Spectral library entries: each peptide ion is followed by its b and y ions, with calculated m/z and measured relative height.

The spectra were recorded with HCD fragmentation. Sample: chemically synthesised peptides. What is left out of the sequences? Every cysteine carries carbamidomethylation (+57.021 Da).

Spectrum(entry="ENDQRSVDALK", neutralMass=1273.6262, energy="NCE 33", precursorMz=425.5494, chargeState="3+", peaks=[(147.1128, 100, "y1"), (446.2609, 72, "y4"), (458.7642, 49, "y8++"), (331.2340, 45, "y3"), (260.1969, 39, "y2"), (516.2776, 28, "y9++"), (394.7349, 21, "y7++"), (573.2991, 16, "y10++"), (632.3614, 11, "y6"), (545.3293, 8, "y5"), (244.0928, 4, "b2"), (223.6341, 2, "y4++"), (944.4068, 2, "b8"), (359.1198, 1, "b3"), (1015.4439, 1, "b9")])

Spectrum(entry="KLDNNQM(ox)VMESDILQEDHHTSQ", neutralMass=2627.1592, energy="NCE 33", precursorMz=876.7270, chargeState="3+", peaks=[(147.0764, 100, "y1"), (959.4615, 62, "b8"), (430.7002, 58, "b7++"), (860.3931, 48, "b7"), (713.3577, 38, "b6"), (472.2150, 35, "y4"), (609.2739, 35, "y5"), (853.3435, 32, "y7"), (1094.4861, 32, "y9"), (981.4020, 27, "y8"), (1090.5020, 25, "b9"), (724.3009, 22, "y6"), (234.1084, 20, "y2"), (610.2759, 18, "b10++"), (480.2344, 15, "b8++"), (1421.6035, 12, "b12"), (357.1825, 10, "b6++"), (491.2047, 10, "y8++"), (547.7467, 10, "y9++"), (585.2991, 10, "b5"), (1207.5702, 10, "y10")])

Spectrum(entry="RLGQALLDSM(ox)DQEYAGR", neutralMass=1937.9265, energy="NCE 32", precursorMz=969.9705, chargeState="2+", peaks=[(867.5047, 100, "b8"), (723.3420, 87, "y6"), (466.2408, 23, "y4"), (1072.4364, 22, "y9"), (175.1190, 17, "y1"), (1216.5990, 15, "b11"), (752.4777, 11, "b7"), (639.3937, 8, "b6"), (838.3690, 7, "y7"), (303.1775, 6, "y3"), (526.3096, 6, "b5"), (1473.7002, 6, "b13"), (595.2834, 4, "y5"), (737.3538, 4, "b13++"), (954.5367, 4, "b9"), (232.1404, 3, "y2"), (270.1924, 3, "b2"), (455.2725, 3, "b4"), (707.3194, 3, "y12++"), (327.2139, 2, "b3"), (1101.5721, 2, "b10"), (1187.4634, 2, "y10")])

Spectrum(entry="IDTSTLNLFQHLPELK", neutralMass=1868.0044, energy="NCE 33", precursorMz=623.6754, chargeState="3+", peaks=[(486.2922, 100, "y4"), (229.1183, 53, "b2"), (260.1969, 35, "y2"), (147.1128, 21, "y1"), (1011.5622, 19, "y8"), (736.4352, 18, "y6"), (599.3763, 15, "y5"), (770.4301, 14, "y13++"), (878.4674, 14, "y15++"), (619.8482, 12, "y10++"), (676.3903, 12, "y11++"), (726.9141, 12, "y12++"), (820.9540, 12, "y14++"), (1238.6892, 12, "y10"), (1124.6462, 7, "y9"), (330.1660, 6, "b3"), (1270.6426, 6, "b11"), (864.4938, 5, "y7"), (518.2457, 4, "b5"), (368.7213, 3, "y6++"), (745.3727, 3, "b7"), (1351.7732, 3, "y11")])

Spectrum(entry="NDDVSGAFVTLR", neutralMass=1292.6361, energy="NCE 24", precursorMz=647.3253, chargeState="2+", peaks=[(850.4781, 100, "y8"), (345.1041, 51, "b3"), (230.0771, 37, "b2"), (763.4461, 33, "y7"), (444.1725, 20, "b4"), (949.5466, 17, "y9"), (1064.5735, 16, "y10"), (635.3875, 15, "y5"), (389.2507, 10, "y3"), (488.3191, 8, "y4"), (706.4246, 7, "y6"), (531.2045, 6, "b5"), (175.1190, 3, "y1"), (659.2631, 3, "b7"), (288.2030, 2, "y2"), (806.3315, 1, "b8"), (905.4000, 1, "b9")])

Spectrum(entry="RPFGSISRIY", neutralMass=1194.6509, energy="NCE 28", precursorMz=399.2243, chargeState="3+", peaks=[(538.2984, 100, "y4"), (545.2831, 46, "b5"), (458.2510, 17, "b4"), (651.3824, 15, "y5"), (451.2664, 14, "y3"), (254.1611, 13, "b2"), (182.0812, 7, "y1"), (401.2296, 6, "b3"), (295.1652, 3, "y2"), (658.3671, 3, "b6"), (738.4145, 3, "y6"), (795.4359, 3, "y7"), (273.1452, 2, "b5++"), (326.1949, 2, "y5++"), (201.1184, 1, "b3++"), (507.7958, 1, "b9++")])

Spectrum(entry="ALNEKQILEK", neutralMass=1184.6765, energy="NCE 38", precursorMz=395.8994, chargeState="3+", peaks=[(147.1128, 100, "y1"), (276.1554, 52, "y2"), (389.2395, 52, "y3"), (502.3235, 34, "y4"), (758.4771, 34, "y6"), (185.1284, 27, "b2"), (630.3821, 24, "y5"), (379.7422, 10, "y6++"), (684.3675, 9, "b6"), (887.5197, 9, "y7"), (428.2140, 8, "b4")])

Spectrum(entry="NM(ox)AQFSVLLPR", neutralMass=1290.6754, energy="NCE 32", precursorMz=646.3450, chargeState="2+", peaks=[(1030.6044, 100, "y9"), (831.5087, 87, "y7"), (262.0856, 83, "b2"), (959.5673, 62, "y8"), (684.4403, 61, "y6"), (272.1717, 52, "y2"), (498.3398, 26, "y4"), (385.2558, 25, "y3"), (333.1227, 24, "b3"), (597.4083, 17, "y5"), (461.1813, 12, "b4"), (175.1190, 8, "y1"), (608.2497, 4, "b5"), (589.3235, 1, "y10++"), (907.4342, 1, "b8")])

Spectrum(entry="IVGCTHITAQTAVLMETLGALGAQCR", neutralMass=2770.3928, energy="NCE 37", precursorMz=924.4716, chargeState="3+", peaks=[(832.4094, 100, "y8"), (591.2668, 79, "y5"), (704.3508, 28, "y6"), (945.4935, 24, "y9"), (627.3190, 23, "b12++"), (775.3879, 23, "y7"), (175.1190, 22, "y1"), (1046.5411, 22, "y10"), (534.2453, 20, "y4"), (668.3185, 20, "b6"), (213.1598, 17, "b2"), (1253.6307, 17, "b12"), (463.2082, 16, "y3"), (781.4025, 16, "b7"), (1352.6991, 16, "b13"), (591.8004, 15, "b11++"), (676.8532, 14, "b13++"), (953.4873, 14, "b9"), (541.2766, 7, "b10++"), (1182.5936, 7, "b11"), (882.4502, 6, "b8"), (1081.5459, 6, "b10"), (1175.5837, 6, "y11"), (335.1496, 5, "y2")])

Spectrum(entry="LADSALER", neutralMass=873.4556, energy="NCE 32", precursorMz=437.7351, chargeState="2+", peaks=[(690.3417, 100, "y6"), (761.3788, 61, "y7"), (575.3148, 55, "y5"), (175.1190, 45, "y1"), (185.1284, 28, "b2"), (488.2827, 15, "y4"), (417.2456, 12, "y3"), (300.1554, 6, "b3"), (304.1616, 5, "y2"), (387.1874, 3, "b4"), (458.2245, 2, "b5")])

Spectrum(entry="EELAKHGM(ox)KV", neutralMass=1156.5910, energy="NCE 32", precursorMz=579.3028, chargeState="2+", peaks=[(259.0925, 100, "b2"), (520.7633, 75, "b9++"), (587.2970, 61, "y5"), (786.4291, 54, "y7"), (450.2602, 53, "y8++"), (715.3920, 48, "y6"), (246.1812, 39, "y2"), (899.5131, 39, "y8"), (372.1765, 28, "b3")])